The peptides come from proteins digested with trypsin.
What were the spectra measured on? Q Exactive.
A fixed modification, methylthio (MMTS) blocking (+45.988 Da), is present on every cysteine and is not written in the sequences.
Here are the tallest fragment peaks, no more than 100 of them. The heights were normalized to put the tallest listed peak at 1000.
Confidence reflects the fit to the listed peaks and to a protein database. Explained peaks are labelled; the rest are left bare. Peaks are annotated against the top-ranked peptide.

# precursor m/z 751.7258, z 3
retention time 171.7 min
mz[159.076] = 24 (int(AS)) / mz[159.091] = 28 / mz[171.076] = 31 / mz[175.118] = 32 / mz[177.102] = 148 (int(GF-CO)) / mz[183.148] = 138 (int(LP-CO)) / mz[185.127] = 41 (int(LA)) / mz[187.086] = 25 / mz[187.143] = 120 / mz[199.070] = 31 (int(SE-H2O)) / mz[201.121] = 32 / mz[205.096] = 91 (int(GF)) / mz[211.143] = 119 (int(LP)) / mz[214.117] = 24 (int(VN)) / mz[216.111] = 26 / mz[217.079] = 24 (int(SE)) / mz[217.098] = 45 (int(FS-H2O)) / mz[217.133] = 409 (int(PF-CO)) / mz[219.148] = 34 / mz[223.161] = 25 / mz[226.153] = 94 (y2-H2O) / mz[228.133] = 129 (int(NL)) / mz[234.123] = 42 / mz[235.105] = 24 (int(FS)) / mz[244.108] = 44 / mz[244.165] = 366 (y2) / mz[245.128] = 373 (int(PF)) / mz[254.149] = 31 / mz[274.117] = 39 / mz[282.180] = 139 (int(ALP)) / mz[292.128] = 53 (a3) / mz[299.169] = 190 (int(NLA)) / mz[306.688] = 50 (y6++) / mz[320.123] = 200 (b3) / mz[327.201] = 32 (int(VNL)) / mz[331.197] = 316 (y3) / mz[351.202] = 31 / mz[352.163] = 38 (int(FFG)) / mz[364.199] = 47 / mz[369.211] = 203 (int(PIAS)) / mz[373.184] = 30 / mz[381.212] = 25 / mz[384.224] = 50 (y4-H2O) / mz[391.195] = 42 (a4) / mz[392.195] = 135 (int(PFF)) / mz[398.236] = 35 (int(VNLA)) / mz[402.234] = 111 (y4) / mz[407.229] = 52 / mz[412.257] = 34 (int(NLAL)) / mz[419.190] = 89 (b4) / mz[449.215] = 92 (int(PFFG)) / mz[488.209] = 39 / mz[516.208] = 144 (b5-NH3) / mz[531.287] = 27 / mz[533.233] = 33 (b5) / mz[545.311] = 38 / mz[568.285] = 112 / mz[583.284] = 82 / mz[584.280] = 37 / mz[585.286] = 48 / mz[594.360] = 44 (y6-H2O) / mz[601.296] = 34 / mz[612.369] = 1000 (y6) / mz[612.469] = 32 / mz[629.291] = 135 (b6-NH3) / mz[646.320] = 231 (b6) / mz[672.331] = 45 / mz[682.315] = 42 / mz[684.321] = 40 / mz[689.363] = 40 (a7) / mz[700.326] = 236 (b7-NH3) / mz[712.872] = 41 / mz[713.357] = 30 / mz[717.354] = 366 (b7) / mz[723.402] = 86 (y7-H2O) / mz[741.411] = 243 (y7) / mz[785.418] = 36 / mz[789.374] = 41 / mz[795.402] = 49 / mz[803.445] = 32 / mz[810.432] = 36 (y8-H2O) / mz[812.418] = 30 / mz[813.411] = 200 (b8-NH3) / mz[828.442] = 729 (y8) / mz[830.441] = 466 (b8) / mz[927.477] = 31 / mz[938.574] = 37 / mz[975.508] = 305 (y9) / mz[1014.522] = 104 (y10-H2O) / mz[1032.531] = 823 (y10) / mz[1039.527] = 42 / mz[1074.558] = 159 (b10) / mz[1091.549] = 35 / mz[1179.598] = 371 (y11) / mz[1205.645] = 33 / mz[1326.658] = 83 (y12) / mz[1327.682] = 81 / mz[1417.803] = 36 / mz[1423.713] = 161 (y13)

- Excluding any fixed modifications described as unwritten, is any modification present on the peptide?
  Yes. On the peptide: deamidation on N1.

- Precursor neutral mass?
  The neutral mass is 2252.156 Da, from (m/z − 1.00728) × 3.

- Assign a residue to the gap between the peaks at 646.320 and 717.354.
  gap=71.034; residue=alanine (A); residue mass=71.037

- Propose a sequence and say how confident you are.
  N[+0.9840]GFVNLALPFFGFSEPIASPK (confidence 95%)

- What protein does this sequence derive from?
  Ubiquitin-activating enzyme E1 1 (UBA1, P22515), residues 896 to 916.

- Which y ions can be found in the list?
  y2, y3, y4, y6, y7, y8, y9, y10, y11, y12 and y13.

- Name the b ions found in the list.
  b3, b4, b5, b6, b7, b8 and b10.